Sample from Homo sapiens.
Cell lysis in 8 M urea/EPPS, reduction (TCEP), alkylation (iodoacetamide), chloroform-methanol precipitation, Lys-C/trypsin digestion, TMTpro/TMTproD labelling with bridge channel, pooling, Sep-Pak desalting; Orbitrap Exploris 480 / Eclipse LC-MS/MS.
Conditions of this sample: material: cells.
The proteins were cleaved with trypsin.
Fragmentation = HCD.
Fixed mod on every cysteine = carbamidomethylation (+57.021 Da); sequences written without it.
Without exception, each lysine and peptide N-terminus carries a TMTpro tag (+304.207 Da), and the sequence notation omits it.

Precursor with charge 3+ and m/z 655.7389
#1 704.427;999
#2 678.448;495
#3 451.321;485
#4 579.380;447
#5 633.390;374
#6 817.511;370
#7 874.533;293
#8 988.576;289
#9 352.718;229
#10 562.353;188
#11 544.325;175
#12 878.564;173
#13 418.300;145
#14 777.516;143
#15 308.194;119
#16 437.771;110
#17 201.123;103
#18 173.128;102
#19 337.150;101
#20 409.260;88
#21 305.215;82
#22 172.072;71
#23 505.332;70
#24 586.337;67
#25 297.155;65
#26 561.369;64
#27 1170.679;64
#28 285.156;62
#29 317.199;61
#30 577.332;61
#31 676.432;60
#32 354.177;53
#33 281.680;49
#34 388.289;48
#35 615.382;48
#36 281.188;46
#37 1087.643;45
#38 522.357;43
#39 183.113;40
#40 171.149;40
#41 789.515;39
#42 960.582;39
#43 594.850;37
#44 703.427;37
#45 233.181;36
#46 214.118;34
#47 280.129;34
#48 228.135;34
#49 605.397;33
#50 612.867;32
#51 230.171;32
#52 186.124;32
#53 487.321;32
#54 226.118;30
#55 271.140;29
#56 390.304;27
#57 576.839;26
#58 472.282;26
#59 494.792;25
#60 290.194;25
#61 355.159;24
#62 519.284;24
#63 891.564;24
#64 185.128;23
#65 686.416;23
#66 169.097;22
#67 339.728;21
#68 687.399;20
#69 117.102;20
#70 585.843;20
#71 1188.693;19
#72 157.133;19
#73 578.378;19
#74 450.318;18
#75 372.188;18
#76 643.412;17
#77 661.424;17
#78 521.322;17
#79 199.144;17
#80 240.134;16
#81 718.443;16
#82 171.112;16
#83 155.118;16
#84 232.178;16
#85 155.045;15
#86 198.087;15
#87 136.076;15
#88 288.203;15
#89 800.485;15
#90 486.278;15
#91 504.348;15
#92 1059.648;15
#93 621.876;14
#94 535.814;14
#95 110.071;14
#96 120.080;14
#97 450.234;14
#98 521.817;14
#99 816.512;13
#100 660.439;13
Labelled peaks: {"y1+ +K": 451.32, "y2+ +Q": 579.38, "y2++": 290.19, "y3+ +V": 678.45, "y3++": 339.73, "y4+ +V": 777.52, "y5+ +T": 878.56, "b1+ +L": 418.30, "b2+ +S": 505.33, "b3+ +Q": 633.39, "b4+ +A": 704.43, "b5+ +L": 817.51, "b6+ +G": 874.53, "b7+ +N": 988.58, "b8+ +V": 1087.64, "b9+ +T": 1188.69, "y2-H2O+": 561.37, "y2-NH3+": 562.35, "y2-NH3++": 281.68, "y3-H2O+": 660.44, "y3-NH3+": 661.42, "b2-H2O+": 487.32, "b3-H2O+": 615.38, "b4-H2O+": 686.42, "b4-NH3+": 687.40, "b5-NH3+": 800.49, "b9-H2O+": 1170.68, "a1+": 390.30, "a3+": 605.40, "a4+": 676.43, "a5+": 789.52, "a7+": 960.58, "a8+": 1059.65, "internal AL-CO": 157.13, "internal LG": 171.11, "internal VV-CO": 171.15, "internal GN": 172.07, "internal VT-CO": 173.13, "internal VT-H2O": 183.11, "internal AL": 185.13, "internal NV-CO": 186.12, "internal VV": 199.14, "internal VT": 201.12, "internal NV": 214.12, "internal VQ": 228.14, "internal GNV": 271.14, "internal LGN": 285.16, "internal GNVT": 372.19, "whole tag": 305.22}
Peptide: LSQALGNVTVVQK (confidence 99%)
Modifications: only the fixed ones
Chemical formula: C75[13C]14H155N19[15N]4O25
Monoisotopic mass: 1964.1916 Da
Error: +1.7 ppm
Share of listed intensity explained: 74%
Bond coverage: 12 of 12
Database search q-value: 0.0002
Organism: Homo sapiens
Precursor neutral mass: 1964.195 Da